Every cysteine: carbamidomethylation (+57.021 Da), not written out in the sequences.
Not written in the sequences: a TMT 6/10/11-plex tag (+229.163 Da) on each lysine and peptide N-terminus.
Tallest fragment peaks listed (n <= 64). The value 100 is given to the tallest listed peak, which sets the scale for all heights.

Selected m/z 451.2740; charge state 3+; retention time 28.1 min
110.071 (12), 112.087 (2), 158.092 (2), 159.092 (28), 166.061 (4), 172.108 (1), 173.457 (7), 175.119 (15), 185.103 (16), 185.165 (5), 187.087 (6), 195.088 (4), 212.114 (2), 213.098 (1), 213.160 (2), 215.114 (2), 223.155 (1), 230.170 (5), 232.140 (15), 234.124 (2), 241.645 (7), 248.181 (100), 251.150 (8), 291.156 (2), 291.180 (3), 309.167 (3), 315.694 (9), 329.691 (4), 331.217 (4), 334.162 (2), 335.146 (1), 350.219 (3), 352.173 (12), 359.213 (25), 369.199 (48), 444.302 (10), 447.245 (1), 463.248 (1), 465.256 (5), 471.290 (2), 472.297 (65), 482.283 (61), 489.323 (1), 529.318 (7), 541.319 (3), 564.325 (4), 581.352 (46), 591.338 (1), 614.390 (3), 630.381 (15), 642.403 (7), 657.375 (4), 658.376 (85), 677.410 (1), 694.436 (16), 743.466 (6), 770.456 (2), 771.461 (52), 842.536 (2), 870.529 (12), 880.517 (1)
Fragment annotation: immonium H (110.071); immonium R-NH3 (112.087); y1-NH3 (158.092); immonium W (159.092); y1 (175.119); y3^2 (185.103); LV-CO internal (185.165); HG internal (195.088); LV internal (213.160); y2-NH3 (215.114); IH-CO internal (223.155); cleaved tag (230.170); y2 (232.140); y4^2 (241.645); IH internal (251.150); y5^2 (291.180); a1 (331.217); VIH internal (350.219); y3-NH3 (352.173); b1 (359.213); y3 (369.199); a2 (444.302); y4-NH3 (465.256); b2 (472.297); y4 (482.283); y5-NH3 (564.325); y5 (581.352); a3 (630.381); b3 (658.376); y6-NH3 (677.410); y6 (694.436); a4 (743.466); b4 (771.461); a5 (842.536); b5 (870.529); y7 (880.517)
Call: ELWLVIHGR
Conf.: firm, 99%
Not ruled out: none
Mods: only the fixed ones; Calculated mass: 1350.7975 Da; Error: +2.0 ppm; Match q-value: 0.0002; Source protein: Cytochrome b5 type B (CYB5B, O43169)

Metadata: The sample derives from Homo sapiens. Experimental condition: material: sperm from semen; clinical group: normal. The sample was digested using trypsin. The instrument in this experiment was Orbitrap Fusion; ions were fragmented by HCD.